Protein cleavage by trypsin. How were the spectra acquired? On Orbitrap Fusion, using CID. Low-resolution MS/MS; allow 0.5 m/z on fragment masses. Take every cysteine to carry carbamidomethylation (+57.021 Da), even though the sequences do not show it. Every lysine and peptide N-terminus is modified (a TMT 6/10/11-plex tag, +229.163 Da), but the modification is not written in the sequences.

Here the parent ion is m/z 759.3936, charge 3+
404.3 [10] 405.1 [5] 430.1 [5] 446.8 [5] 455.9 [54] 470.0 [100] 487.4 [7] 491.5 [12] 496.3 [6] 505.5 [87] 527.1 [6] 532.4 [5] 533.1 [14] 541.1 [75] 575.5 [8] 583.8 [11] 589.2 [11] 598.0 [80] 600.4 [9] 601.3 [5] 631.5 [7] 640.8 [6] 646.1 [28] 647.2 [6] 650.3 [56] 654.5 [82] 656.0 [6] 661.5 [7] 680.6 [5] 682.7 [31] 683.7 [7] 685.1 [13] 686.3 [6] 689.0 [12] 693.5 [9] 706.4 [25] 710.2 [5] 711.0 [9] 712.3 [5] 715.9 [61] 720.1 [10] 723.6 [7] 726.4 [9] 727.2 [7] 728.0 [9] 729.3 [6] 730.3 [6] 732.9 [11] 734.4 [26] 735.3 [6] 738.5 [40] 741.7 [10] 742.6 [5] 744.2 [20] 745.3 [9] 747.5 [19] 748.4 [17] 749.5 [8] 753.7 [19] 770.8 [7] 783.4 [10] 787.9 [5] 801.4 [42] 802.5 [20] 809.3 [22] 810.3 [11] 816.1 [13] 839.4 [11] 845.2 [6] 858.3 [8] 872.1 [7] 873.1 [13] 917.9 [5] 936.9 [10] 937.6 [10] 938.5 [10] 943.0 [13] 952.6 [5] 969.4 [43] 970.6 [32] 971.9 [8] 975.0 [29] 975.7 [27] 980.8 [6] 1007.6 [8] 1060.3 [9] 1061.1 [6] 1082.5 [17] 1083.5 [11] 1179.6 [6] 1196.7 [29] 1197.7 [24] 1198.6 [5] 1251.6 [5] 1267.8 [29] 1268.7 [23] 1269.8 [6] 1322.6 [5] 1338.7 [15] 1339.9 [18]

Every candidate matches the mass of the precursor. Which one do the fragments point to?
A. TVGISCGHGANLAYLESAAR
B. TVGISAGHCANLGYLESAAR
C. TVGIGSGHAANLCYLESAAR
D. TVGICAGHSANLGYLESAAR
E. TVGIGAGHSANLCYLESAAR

Answer: C (TVGIGSGHAANLCYLESAAR). b and y ions with a match: 13 for A, 14 for B, 27 for C, 15 for D and 23 for E.

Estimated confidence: 99%
Peak assignments: 470.0 (b8^2+), 505.5 (b9^2+), 654.5 (b12^2+), 598.0 (b11^2+), 541.1 (b10^2+), 969.4 (y8), 801.4 (b7), 738.5 (y13^2+), 970.6 (y8 13C), 1267.8 (y11), 1196.7 (y10), 734.4 (b13^2+), 1197.7 (y10 13C), 1268.7 (y11 13C), 809.3 (y7), 802.5 (b7 13C), 753.7 (p-H2O^3+), 1082.5 (y9), 1338.7 (y12), 533.1 (y5), 816.1 (b14^2+), 1083.5 (y9 13C), 936.9 (b16^2+), 404.3 (y4), 783.4 (b7-H2O), 726.4 (b6-H2O), 600.4 (b4), 487.4 (b3), 980.8 (b17^2+)